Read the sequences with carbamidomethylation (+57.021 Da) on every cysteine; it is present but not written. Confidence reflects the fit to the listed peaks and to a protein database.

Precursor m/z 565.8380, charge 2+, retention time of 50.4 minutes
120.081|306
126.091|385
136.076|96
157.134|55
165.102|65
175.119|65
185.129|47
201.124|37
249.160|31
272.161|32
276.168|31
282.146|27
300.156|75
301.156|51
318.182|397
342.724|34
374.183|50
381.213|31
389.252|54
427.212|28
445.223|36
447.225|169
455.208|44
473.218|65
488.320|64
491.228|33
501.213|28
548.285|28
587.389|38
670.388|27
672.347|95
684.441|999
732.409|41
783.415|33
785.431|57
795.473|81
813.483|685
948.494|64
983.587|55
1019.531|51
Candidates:
- FK[Acetyl]EPVVLTR 90%
Elemental formula: C53H87N13O14
Mass error: +10.5 ppm
Bonds covered: 8 of 8
Taxon: Saccharomyces cerevisiae
Order taken from the database: none
Ion assignments: {"y6": 684.441, "y7": 813.483, "b2": 318.182, "immonium K(ac)-NH3": 126.091, "immonium F": 120.081, "b3": 447.225, "y7-H2O": 795.473, "int(K[Acetyl]E)": 300.156, "y1": 175.119, "y4": 488.320, "y8": 983.587, "y3": 389.252, "b2-NH3": 301.156, "y5": 587.389, "y6^2+": 342.724, "int(K[Acetyl]E-CO)": 272.161, "y2": 276.168, "int(K[Acetyl]E-H2O)": 282.146}

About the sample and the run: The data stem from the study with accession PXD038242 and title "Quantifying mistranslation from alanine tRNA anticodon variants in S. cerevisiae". Taxon: Saccharomyces cerevisiae. Sample details: material: cells; medium: medium lacking leucine and uracil. For digestion, trypsin was used. Tandem mass spectra were obtained on Orbitrap Eclipse by means of HCD fragmentation.